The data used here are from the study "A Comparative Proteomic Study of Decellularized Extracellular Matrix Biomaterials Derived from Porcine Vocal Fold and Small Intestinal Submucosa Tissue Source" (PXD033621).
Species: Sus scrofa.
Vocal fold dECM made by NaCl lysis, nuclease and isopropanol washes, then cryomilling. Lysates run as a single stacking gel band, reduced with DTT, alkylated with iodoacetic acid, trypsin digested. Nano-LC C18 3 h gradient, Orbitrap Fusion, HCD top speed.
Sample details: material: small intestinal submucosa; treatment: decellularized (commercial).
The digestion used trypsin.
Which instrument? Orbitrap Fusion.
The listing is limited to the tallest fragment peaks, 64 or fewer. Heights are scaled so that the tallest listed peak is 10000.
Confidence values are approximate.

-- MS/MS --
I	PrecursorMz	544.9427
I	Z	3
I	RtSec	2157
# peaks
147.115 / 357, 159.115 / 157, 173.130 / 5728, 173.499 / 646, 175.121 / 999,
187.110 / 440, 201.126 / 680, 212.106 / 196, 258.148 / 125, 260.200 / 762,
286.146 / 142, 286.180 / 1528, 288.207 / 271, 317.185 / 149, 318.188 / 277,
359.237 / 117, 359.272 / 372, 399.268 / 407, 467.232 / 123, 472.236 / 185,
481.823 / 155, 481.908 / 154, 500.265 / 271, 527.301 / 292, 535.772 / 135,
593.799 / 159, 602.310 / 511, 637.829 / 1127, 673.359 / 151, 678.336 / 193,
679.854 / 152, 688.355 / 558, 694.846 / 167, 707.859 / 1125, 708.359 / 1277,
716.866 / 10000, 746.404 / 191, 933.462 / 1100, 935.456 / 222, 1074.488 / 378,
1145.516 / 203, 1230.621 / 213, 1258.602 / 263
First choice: SIGTANRP[+15.9949]M[+15.9949]GAGEALR
Assignment confidence: 85%
Mods: oxidation on P8 and oxidation on M9; Chemical formula: C65H113N23O24S; Calculated mass: 1631.8050 Da; Bonds covered: 10 of 15; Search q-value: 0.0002; Source protein: Interleukin enhancer binding factor 3 (ILF3, A0A8D1N1Q8); Organism: Sus scrofa; Residues whose order the peaks leave open: S1-I2, N6-R7, P8-M9, G10-G12
Assigned peaks:
175.121  y1
288.207  y2
359.237  y3
673.359  y7
933.462  y9
467.232  y9^2
602.310  y11^2
637.829  y12^2
688.355  y13^2
716.866  y14^2
201.126  b2
258.148  b3
1145.516  b12
527.301  y5-H2O
593.799  y11-NH3^2
707.859  y14-H2O^2
708.359  y14-NH3^2
535.772  b11-H2O^2
173.130  a2